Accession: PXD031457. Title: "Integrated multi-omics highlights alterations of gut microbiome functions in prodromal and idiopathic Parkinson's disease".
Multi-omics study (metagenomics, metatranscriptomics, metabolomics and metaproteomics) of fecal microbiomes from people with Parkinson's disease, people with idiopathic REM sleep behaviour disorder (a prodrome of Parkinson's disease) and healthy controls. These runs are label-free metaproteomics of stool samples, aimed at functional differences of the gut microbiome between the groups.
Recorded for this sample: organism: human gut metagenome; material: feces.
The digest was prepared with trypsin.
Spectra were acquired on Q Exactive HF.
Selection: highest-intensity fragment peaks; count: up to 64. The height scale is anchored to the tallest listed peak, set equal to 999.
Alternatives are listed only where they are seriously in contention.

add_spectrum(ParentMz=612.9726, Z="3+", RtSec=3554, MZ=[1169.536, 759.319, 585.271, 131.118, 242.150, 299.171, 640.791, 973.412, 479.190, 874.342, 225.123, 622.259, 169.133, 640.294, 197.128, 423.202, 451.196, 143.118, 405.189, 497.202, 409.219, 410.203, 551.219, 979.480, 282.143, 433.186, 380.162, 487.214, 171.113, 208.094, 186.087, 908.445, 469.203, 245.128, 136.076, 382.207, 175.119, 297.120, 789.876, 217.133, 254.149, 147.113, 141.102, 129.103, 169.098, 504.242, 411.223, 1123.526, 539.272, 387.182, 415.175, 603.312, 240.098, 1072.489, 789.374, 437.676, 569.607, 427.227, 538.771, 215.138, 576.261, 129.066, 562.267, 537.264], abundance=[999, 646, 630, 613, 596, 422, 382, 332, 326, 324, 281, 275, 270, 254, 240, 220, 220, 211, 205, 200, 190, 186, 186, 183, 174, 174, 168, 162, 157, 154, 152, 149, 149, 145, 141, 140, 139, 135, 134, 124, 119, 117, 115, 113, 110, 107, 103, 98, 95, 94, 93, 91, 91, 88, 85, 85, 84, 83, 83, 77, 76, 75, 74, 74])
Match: LQQGLQPVVDHATC[Carbamidomethyl]S[Formyl]R
Assignment confidence: tentative, 50%
Not ruled out: LQQGLQPVVDHAT[Formyl]C[Carbamidomethyl]SR [tentative, 40%]
Positional isomers that this scan does not fully resolve.
Peak assignments (first sequence): y1 at 175.119; y4 at 551.219; y5 at 622.259; y6 at 759.319; y6^2 at 380.162; y7 at 874.342; y7^2 at 437.676; y8 at 973.412; y8^2 at 487.214; y9 at 1072.489; y10 at 1169.536; y10^2 at 585.271; b2 at 242.150; b4 at 427.227; y10-18^2 at 576.261; y11-18^2 at 640.294; y11-17^2 at 640.791; y14-18^2 at 789.374; y14-17^2 at 789.876; b2-17 at 225.123; b4-18 at 409.219; b4-17 at 410.203; int. GL-28 at 143.118; int. PV-28 at 169.133; int. GL at 171.113; int. QG at 186.087; int. PV at 197.128; int. QGL at 299.171; int. PVVD at 411.223; int. VDHA at 423.202